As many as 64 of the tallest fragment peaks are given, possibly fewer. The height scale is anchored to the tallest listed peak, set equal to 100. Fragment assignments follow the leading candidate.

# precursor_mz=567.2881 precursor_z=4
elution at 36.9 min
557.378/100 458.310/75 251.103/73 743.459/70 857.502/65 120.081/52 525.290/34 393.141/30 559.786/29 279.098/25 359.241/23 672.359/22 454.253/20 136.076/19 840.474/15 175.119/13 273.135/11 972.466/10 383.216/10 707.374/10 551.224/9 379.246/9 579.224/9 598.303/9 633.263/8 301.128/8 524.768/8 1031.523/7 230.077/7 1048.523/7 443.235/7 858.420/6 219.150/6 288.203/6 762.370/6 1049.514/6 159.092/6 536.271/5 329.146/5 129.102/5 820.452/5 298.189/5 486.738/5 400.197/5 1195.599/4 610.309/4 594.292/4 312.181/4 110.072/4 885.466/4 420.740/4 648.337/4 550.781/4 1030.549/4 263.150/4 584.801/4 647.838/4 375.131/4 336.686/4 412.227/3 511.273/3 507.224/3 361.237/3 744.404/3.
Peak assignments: y1 +R (175.119), y2 +H (312.181), y3 +A (383.216), y4 +A (454.253), y5 +A (525.290), y5(2+) (263.150), y6 +F (672.359), y6(2+) (336.686), y8 +DA (858.420), y9 +N (972.466), y9(2+) (486.738), y10(2+) +V (536.271), b3 +KLH (379.246), b7 (885.466), b7(2+) (443.235), b8 +Y (1048.523), b8(2+) (524.768), b9 +F (1195.599), b9(2+) (598.303), b10(2+) +V (647.838), b12(2+) +ND (762.370), b3-H2O (361.237), int VND (329.146), int PFFD (507.224), imm. H (110.072), imm. F (120.081), imm. Y (136.076), b10(2+) 13C (648.337)
Peptide call: KLHPFFDYFVNDAFAAAHR (high)
Modifications: none
Monoisotopic mass: 2265.1120 Da
Bond coverage: 13 of 18
Source protein: Phosphoglycerate kinase (pgk, P62423)
Location: 146-164
Order not shown by the fragments: K1-H3, P4-D7

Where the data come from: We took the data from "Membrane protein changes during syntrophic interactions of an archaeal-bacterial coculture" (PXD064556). Species in the dataset: Nitratidesulfovibrio vulgaris str. Hildenborough and Methanococcus maripaludis S2. Conditions of this sample: treatment: monoculture; material: whole cells; medium: CCMA medium, anaerobic, 37 °C; time: stationary phase. The digest was prepared with trypsin. The instrument was Orbitrap Exploris 480, and the fragmentation method was HCD.